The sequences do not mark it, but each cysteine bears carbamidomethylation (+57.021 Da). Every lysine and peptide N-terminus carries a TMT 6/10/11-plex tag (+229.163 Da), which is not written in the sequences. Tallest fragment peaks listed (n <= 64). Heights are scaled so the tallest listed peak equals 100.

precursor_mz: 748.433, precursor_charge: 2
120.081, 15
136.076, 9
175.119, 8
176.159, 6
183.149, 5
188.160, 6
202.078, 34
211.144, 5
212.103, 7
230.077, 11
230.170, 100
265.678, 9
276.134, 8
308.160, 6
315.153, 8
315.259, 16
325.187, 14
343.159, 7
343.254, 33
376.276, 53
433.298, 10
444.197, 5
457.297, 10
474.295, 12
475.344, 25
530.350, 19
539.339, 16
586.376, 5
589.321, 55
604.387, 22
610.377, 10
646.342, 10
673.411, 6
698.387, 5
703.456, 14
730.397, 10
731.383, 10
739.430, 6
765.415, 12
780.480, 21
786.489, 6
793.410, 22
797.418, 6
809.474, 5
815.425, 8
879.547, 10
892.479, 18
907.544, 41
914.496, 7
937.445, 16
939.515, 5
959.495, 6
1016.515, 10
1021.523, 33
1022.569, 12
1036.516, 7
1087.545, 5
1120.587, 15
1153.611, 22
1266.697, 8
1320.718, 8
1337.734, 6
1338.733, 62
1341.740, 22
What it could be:
1. LMDGFVEVK - 99%
Chemical formula: C63[13C]8H116N12[15N]2O18S; Calculated mass: 1494.8522 Da; Intensity explained: 54%; Precursor neutral mass: 1494.851 Da; Cleavage: one end was not made by the enzyme; Order not shown by the fragments: none
Peak annotations: y1 at 376.276, y2 at 475.344, y3 at 604.387, y4 at 703.456, y6 at 907.544, y7 at 1022.569, y8 at 1153.611, b1 at 343.254, b2 at 474.295, b3 at 589.321, b4 at 646.342, b5 at 793.410, b6 at 892.479, b7 at 1021.523, b8 at 1120.587, y3-H2O at 586.376, a1 at 315.259, a5 at 765.415, prec-H2O(2+) at 739.430, immonium F at 120.081, whole tag at 230.170

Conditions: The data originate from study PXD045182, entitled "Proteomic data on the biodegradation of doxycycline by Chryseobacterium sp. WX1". The sample originates from Chryseobacterium sp. P567. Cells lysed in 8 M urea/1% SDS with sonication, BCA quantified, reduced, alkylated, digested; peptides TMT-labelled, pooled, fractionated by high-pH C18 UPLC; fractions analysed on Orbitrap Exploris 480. Conditions of this sample: strain: WX1; material: cells; time: 24 h; medium: doxycycline degradation medium. Digested with trypsin. How were the spectra acquired? On Orbitrap Exploris 480, using HCD.